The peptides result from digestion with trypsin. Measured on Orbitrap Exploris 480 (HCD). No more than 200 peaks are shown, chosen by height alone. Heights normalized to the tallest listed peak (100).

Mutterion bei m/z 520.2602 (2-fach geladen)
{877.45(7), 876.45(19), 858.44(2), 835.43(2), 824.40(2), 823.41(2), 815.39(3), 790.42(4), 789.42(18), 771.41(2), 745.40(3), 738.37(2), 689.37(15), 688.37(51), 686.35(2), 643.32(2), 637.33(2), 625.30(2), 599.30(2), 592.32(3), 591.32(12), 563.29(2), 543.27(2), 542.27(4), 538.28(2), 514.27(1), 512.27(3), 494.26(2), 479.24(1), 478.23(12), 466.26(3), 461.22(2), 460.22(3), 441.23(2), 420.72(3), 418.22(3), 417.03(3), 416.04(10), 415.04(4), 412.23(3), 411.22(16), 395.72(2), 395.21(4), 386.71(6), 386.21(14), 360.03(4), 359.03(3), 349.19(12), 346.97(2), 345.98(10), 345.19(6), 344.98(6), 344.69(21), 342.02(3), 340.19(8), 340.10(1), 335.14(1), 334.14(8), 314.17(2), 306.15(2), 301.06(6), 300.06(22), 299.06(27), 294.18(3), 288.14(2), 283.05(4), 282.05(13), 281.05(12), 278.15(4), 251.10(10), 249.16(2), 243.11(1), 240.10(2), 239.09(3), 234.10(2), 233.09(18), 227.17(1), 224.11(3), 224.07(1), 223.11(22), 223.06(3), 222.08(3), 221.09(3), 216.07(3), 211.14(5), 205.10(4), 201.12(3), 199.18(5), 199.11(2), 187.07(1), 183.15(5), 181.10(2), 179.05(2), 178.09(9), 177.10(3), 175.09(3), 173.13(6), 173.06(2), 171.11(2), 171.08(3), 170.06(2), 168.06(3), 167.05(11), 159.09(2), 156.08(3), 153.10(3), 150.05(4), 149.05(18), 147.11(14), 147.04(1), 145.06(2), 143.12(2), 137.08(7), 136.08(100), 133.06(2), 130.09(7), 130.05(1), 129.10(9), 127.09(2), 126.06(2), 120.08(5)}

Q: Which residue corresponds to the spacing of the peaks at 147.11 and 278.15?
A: Difference 131.04, in line with methionine (M) (residue mass 131.04).

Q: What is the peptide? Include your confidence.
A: YSTPLEAMK
Confidence: 0.99

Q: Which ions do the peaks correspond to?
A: 129.10 -> y1-H2O, 130.09 -> y1-NH3, 136.08 -> imm(Y), 137.08 -> imm(Y) isotope, 147.11 -> y1, 171.11 -> internal TP-CO, 181.10 -> internal TP-H2O, 183.15 -> internal PL-CO, 199.11 -> internal TP, 211.14 -> internal PL, 223.11 -> a2, 224.11 -> a2 isotope, 233.09 -> b2-H2O, 234.10 -> b2-H2O isotope, 251.10 -> b2, 278.15 -> y2, 314.17 -> internal LEA, 334.14 -> b3-H2O, 335.14 -> b3-H2O isotope, 340.19 -> internal PLE, 344.69 -> y6++, 345.19 -> y6++ isotope, 349.19 -> y3, 386.21 -> y7-H2O++, 386.71 -> y7-H2O++ isotope, 395.21 -> y7++, 395.72 -> y7++ isotope, 411.22 -> internal PLEA, 412.23 -> internal PLEA isotope, 441.23 -> internal TPLE, 460.22 -> y4-H2O, 461.22 -> y4-H2O isotope, 478.23 -> y4, 479.24 -> y4 isotope, 542.27 -> internal PLEAM, 543.27 -> internal PLEAM isotope, 591.32 -> y5, 592.32 -> y5 isotope, 688.37 -> y6, 689.37 -> y6 isotope, 771.41 -> y7-H2O, 789.42 -> y7, 790.42 -> y7 isotope, 858.44 -> y8-H2O, 876.45 -> y8, 877.45 -> y8 isotope

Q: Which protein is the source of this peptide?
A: Methanethiol oxidase (SELENBP1, Q13228), residues 12 to 20.

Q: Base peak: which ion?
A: At m/z 136.08 the ion is imm(Y), which denotes the immonium ion of tyrosine.

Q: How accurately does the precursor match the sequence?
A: With a calculated m/z of 520.2601, the error comes to +0.3 ppm.